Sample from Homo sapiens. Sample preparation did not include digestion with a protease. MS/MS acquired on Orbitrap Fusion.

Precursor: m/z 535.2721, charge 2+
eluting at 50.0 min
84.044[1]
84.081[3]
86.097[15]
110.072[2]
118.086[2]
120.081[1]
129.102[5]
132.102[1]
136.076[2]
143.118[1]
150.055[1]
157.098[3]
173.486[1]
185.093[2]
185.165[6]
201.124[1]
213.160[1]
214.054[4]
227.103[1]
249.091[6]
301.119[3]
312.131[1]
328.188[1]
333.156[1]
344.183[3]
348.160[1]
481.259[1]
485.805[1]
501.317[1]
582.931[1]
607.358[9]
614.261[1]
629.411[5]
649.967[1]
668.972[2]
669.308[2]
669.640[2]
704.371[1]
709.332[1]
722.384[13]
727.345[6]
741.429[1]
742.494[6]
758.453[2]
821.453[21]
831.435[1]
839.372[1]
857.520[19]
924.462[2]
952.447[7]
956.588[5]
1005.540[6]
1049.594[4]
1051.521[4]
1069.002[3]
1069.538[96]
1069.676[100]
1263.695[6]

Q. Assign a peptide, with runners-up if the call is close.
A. {"TM[Oxidation]VDGRYLV": "99%"}

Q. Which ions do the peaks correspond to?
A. 86.097 [immonium L/I], 118.086 [y(1)], 136.076 [immonium Y], 185.093 [b(2)-64], 213.160 [y(2)-18], 249.091 [b(2)], 348.160 [b(3)], 607.358 [y(5)], 704.371 [y(6)-18], 722.384 [y(6)], 821.453 [y(7)], 839.372 [b(7)], 1069.538 [prec]

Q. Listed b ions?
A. b2, b3 and b7.

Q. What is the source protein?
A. E3 ubiquitin-protein ligase TRIM56 (TRIM56, Q9BRZ2), residues 729 to 737.

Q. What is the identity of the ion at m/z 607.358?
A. At m/z 607.358: y(5), corresponding to the last 5 residues (GRYLV), charge 1+.

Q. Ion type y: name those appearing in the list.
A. y1, y5, y6 and y7.